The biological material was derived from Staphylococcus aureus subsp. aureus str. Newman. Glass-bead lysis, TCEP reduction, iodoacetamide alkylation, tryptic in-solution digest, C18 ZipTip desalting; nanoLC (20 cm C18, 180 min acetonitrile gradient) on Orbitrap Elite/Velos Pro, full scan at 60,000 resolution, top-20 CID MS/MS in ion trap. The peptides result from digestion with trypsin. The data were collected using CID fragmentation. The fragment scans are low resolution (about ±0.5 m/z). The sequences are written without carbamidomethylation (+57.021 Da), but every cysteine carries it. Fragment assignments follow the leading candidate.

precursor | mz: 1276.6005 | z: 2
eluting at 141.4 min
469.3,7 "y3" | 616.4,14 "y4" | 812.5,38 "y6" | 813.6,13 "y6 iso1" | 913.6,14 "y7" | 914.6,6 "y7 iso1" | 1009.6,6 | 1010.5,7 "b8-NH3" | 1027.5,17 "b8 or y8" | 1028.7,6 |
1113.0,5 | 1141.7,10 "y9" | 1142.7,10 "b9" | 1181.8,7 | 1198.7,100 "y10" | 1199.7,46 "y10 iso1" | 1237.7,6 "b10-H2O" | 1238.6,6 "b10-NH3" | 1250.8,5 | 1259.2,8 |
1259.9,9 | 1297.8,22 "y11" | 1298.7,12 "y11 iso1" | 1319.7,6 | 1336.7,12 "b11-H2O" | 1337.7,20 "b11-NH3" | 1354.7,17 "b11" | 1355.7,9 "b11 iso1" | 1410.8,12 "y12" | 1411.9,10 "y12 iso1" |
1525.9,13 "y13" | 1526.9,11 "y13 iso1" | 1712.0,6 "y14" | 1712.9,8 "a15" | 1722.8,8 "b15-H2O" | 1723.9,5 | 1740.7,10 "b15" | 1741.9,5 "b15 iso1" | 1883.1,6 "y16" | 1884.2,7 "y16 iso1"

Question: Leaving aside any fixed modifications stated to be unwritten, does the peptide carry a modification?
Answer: No, none to report.

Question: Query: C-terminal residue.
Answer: That is arginine (R).

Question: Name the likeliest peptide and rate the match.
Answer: FYTEEGNWDLVGNNTPVFFFR
Chance of being right: 99%

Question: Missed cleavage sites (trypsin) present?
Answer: Count: 0.

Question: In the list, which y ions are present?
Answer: y3, y4, y6, y7, y9, y10, y11, y12, y13, y14 and y16.

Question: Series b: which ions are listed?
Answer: b9, b11 and b15.